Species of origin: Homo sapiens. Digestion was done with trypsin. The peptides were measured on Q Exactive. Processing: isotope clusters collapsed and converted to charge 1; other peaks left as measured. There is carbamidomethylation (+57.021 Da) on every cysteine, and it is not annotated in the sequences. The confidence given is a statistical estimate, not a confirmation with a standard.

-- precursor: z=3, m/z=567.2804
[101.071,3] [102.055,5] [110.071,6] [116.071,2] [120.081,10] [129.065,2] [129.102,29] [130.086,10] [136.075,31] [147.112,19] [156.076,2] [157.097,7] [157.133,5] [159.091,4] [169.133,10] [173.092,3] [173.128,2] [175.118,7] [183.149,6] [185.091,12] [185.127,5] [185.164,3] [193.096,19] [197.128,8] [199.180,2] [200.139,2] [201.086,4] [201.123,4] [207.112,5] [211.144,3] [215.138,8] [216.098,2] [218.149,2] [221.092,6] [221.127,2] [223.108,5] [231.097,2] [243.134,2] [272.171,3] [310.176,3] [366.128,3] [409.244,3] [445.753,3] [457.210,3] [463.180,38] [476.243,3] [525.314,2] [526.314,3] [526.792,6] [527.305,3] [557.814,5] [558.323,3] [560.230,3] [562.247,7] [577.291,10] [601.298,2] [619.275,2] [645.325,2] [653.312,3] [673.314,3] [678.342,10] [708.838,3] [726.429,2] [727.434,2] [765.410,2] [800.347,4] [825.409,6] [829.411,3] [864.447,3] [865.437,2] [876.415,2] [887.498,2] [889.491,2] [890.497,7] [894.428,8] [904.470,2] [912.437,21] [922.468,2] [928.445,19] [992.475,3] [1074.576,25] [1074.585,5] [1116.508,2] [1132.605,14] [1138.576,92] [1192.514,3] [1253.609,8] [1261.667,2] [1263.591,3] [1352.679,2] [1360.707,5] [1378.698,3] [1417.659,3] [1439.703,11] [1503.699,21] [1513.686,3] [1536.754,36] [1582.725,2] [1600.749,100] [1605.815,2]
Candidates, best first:
* VPSYDPLKM[+15.9949]DEVYK (99%)
Modifications: oxidation on M9 | Monoisotopic mass: 1698.8175 Da | Mass error: +1.1 ppm | Matched intensity: 65% | Bond coverage: 11 of 13 | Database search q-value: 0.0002 | Protein's organism: Homo sapiens | Measured neutral mass: 1698.819 Da | Stretches of unproven order: P6-L7, D10-E11
Marked peaks: 102.055 is E immonium | 129.102 is y1-H2O | 130.086 is y1-NH3 | 136.075 is Y immonium | 147.112 is y1 | 157.097 is PS-CO internal | 169.133 is a2 | 183.149 is PL-CO internal | 185.091 is PS internal | 197.128 is b2 | 211.144 is PL internal | 310.176 is y2 | 366.128 is SYD internal | 409.244 is y3 | 463.180 is PSYD internal | 560.230 is PSYDP internal | 562.247 is b5 | 601.298 is PLKM[+15.9949]D internal | 653.312 is y5 | 673.314 is PSYDPL internal | 708.838 is y11 2+ | 800.347 is y6 | 864.447 is y7-CH4SO | 928.445 is y7 | 1074.576 is y9-CH4SO | 1138.576 is y9 | 1253.609 is y10 | 1439.703 is y12-CH4SO | 1503.699 is y12 | 1536.754 is y13-CH4SO | 1600.749 is y13